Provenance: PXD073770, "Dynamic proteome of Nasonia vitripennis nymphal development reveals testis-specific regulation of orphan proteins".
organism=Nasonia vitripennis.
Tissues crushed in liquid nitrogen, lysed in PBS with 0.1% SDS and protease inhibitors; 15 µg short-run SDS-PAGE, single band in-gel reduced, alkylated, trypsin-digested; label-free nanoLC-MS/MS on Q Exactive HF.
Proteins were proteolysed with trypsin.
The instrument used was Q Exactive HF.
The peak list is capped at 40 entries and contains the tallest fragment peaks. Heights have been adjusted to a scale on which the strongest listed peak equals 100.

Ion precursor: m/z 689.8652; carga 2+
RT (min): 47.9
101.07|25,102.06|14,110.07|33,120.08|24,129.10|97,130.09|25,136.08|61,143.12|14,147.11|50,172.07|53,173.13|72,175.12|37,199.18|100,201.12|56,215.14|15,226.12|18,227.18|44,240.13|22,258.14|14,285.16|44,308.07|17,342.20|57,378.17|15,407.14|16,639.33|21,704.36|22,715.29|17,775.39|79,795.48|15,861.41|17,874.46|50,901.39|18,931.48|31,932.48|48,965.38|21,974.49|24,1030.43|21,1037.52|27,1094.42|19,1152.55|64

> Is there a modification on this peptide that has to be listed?
Nope.

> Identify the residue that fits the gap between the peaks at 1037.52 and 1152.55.
The peaks are 115.03 apart, matching aspartate (D) with residue mass 115.03.

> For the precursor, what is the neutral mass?
1377.716 Da, found by subtracting 1.00728 from the m/z and multiplying the difference by 2.

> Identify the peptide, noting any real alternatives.
LLDYVANSQVEK
P(correct): 99%

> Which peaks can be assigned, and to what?
199.18 a2+; 129.10 y1-H2O+; 775.39 y7+; 1152.55 y10+; 136.08 imm. Y; 342.20 b3+; 874.46 y8+; 147.11 y1+; 227.18 b2+; 285.16 int(VAN); 1037.52 y9+; 130.09 y1-NH3+; 101.07 imm. Q; 704.36 y6+; 378.17 int(DYV); 102.06 imm. E; 258.14 y2-H2O+

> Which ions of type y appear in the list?
y1, y6, y7, y8, y9 and y10.

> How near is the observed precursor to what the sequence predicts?
The calculated value is m/z 689.8643, and the resulting error is +1.3 ppm.

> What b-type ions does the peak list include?
b2 and b3.

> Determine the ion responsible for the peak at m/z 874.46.
m/z 874.46 represents y8+, namely the last 8 residues (VANSQVEK), charge 1+.